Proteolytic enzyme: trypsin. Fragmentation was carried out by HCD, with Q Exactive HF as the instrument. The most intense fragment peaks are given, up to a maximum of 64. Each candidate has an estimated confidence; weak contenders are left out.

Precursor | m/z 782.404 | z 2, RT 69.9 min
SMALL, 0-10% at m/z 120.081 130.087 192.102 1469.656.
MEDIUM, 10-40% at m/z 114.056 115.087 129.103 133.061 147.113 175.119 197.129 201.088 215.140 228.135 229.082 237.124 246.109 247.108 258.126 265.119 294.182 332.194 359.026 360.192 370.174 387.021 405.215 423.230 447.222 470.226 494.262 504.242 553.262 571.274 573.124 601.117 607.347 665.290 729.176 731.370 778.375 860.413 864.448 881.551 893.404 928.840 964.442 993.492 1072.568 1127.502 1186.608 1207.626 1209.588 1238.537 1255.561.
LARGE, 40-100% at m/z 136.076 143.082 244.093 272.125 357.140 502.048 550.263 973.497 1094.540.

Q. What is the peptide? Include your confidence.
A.
- YTLNVLENLGDGQK (prob. 99%)

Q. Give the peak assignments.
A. 129.103 -> y(1)-H2O+ | 130.087 -> y(1)-NH3+ | 136.076 -> immonium Y | 147.113 -> y(1)+ | 237.124 -> a(2)+ | 247.108 -> b(2)-H2O+ | 265.119 -> b(2)+ | 332.194 -> y(3)+ | 360.192 -> b(3)-H2O+ | 447.222 -> y(4)+ | 504.242 -> y(5)+ | 731.370 -> y(7)+ | 860.413 -> y(8)+ | 973.497 -> y(9)+ | 1072.568 -> y(10)+ | 1186.608 -> y(11)+

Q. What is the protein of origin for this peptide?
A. Plastin-3 (pls3, Q6DG81), residues 502 to 515.